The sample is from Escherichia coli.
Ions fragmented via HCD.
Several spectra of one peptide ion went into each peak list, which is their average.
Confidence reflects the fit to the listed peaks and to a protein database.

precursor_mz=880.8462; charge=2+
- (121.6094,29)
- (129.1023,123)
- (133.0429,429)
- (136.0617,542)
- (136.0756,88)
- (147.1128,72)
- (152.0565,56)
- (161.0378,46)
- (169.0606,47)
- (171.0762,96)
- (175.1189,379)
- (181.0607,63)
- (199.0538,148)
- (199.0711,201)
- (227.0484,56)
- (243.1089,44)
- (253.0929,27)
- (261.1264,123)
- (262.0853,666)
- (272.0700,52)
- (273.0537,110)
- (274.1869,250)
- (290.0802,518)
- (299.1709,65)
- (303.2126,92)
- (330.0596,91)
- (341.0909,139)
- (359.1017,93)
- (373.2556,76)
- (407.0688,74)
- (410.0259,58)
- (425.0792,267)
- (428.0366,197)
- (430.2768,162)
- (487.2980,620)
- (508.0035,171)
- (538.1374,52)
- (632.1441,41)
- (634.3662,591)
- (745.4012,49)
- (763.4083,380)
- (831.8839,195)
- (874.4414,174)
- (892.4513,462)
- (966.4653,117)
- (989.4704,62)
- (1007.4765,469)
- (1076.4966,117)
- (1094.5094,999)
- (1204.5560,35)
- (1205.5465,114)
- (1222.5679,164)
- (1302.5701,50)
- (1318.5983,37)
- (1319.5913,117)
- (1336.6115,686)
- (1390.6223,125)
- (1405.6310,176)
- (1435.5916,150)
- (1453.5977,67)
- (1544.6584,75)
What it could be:
  C[+57.0215]EC[+31.9898]NQSDEEFGGVVR (99%)
PTMs: carbamidomethylation on C1 and dioxidation on C3 | Molecular formula: C68H105N21O30S2 | Theoretical neutral mass: 1759.6778 Da | Intensity explained: 68% | Protein: Anthranilate synthase component 1 (trpE, P00895) | Location: 236-250
Matched peaks:
- (121.6094,29) (?)
- (129.1023,123) (?)
- (133.0429,429) (a1)
- (136.0617,542) (?)
- (136.0756,88) (?)
- (147.1128,72) (?)
- (152.0565,56) (?)
- (161.0378,46) (?)
- (169.0606,47) (?)
- (171.0762,96) (?)
- (175.1189,379) (y1)
- (181.0607,63) (?)
- (199.0538,148) (?)
- (199.0711,201) (?)
- (227.0484,56) (?)
- (243.1089,44) (internal NQ)
- (253.0929,27) (?)
- (261.1264,123) (?)
- (262.0853,666) (a2)
- (272.0700,52) (b2-H2O)
- (273.0537,110) (?)
- (274.1869,250) (y2)
- (290.0802,518) (b2)
- (299.1709,65) (?)
- (303.2126,92) (?)
- (330.0596,91) (?)
- (341.0909,139) (?)
- (359.1017,93) (?)
- (373.2556,76) (y3)
- (407.0688,74) (b3-H2O)
- (410.0259,58) (?)
- (425.0792,267) (b3)
- (428.0366,197) (?)
- (430.2768,162) (y4)
- (487.2980,620) (y5)
- (508.0035,171) (?)
- (538.1374,52) (?)
- (632.1441,41) (?)
- (634.3662,591) (y6)
- (745.4012,49) (y7-H2O)
- (763.4083,380) (y7)
- (831.8839,195) (?)
- (874.4414,174) (y8-H2O)
- (892.4513,462) (y8)
- (966.4653,117) (?)
- (989.4704,62) (y9-H2O)
- (1007.4765,469) (y9)
- (1076.4966,117) (y10-H2O)
- (1094.5094,999) (y10)
- (1204.5560,35) (y11-H2O)
- (1205.5465,114) (y11-NH3)
- (1222.5679,164) (y11)
- (1302.5701,50) (?)
- (1318.5983,37) (y12-H2O)
- (1319.5913,117) (y12-NH3)
- (1336.6115,686) (y12)
- (1390.6223,125) (?)
- (1405.6310,176) (?)
- (1435.5916,150) (?)
- (1453.5977,67) (y13-H2O)
- (1544.6584,75) (?)